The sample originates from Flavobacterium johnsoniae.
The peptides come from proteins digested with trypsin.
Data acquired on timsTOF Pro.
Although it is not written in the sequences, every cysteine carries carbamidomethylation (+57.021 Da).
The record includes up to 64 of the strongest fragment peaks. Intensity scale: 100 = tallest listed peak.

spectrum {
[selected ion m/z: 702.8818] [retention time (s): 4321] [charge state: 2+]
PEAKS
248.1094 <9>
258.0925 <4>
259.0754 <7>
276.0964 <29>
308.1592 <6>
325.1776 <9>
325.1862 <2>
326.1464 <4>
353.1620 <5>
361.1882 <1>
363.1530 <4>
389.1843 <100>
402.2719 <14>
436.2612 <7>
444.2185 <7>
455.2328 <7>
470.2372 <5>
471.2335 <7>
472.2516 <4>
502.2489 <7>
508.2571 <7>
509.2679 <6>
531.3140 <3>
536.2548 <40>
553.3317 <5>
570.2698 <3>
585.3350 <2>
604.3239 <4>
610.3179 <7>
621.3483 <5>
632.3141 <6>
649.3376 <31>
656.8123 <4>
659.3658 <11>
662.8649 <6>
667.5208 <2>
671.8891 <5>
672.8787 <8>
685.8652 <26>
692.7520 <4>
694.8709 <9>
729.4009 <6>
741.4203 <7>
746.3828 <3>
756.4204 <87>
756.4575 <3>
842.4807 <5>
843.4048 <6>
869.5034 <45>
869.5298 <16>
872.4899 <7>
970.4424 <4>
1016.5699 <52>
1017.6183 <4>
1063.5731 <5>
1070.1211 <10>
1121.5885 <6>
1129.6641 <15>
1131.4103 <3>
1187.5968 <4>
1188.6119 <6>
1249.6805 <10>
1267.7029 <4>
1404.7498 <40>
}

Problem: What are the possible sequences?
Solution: M[Oxidation]QIFLPQELAAK (0.99)

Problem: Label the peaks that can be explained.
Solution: {"248.1094": "a(2)", "258.0925": "b(2)-H2O", "259.0754": "b(2)-NH3", "276.0964": "b(2)", "325.1862": "b(3)-CH4SO", "361.1882": "a(3)", "389.1843": "b(3)", "402.2719": "y(4)", "472.2516": "b(4)-CH4SO", "508.2571": "a(4)", "531.3140": "y(5)", "536.2548": "b(4)", "585.3350": "b(5)-CH4SO", "610.3179": "int(PQELAA)", "632.3141": "b(5)-NH3", "649.3376": "b(5)", "659.3658": "y(6)", "746.3828": "b(6)", "756.4204": "y(7)", "869.5034": "y(8)", "1016.5699": "y(9)", "1129.6641": "y(10)", "1187.5968": "b(10)", "1404.7498": "p"}

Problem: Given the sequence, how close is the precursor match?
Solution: Calc. m/z 702.8814, error +0.6 ppm.

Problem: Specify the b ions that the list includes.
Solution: b2, b3, b4, b5, b6 and b10.

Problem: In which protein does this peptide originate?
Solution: Peptidase M1 membrane alanine aminopeptidase domain-containing protein (SAMN05444388_104142, A0A1M5MDU4), residues 171 to 182.